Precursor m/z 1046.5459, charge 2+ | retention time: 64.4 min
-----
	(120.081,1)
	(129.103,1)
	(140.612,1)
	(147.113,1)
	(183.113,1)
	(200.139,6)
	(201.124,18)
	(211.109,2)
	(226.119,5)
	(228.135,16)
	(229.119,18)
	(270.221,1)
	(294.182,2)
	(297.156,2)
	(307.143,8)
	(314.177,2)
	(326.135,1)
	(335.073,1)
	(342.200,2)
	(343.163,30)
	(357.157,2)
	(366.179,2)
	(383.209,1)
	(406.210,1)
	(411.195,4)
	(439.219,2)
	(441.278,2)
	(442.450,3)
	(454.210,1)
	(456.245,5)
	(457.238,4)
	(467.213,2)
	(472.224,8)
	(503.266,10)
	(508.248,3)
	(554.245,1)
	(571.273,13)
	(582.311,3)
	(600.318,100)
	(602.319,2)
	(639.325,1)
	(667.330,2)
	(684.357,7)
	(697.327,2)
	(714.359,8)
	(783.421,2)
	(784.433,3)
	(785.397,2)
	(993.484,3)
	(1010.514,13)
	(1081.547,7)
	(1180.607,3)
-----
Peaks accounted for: y1-H2O+ = 129.103; y1+ = 147.113; internal IN-CO = 200.139; a2+ = 201.124; b2-H2O+ = 211.109; internal PQ = 226.119; internal IN = 228.135; b2+ = 229.119; internal PPV = 294.182; internal APQ = 297.156; y2+ = 307.143; b3-NH3+ = 326.135; internal LDL = 342.200; b3+ = 343.163; internal PVC(cam) = 357.157; y3+ = 406.210; b4-NH3+ = 439.219; internal PPVC(cam) = 454.210; b4+ = 456.245; y4+ = 503.266; internal PQANP = 508.248; b5-NH3+ = 554.245; b5+ = 571.273; y5+ = 600.318; b6-NH3+ = 667.330; b6+ = 684.357; y6-NH3+ = 697.327; y6+ = 714.359; b7+ = 783.421; y7+ = 785.397; y9-NH3+ = 993.484; y9+ = 1010.514; y10+ = 1081.547; y11+ = 1180.607
Best match: DINLDLVEVAPQANPPVC(cam)K 0.99
Modifications: carbamidomethylation on C18; Molecular formula: C91H150N24O30S; Theoretical neutral mass: 2091.0670 Da; Precursor mass error: +4.9 ppm; Intensity explained: 88%; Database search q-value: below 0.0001

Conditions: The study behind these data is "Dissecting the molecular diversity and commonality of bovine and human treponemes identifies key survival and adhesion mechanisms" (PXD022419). The sample: material: cell pellet. Protein digestion was performed with trypsin. Acquired on Q Exactive.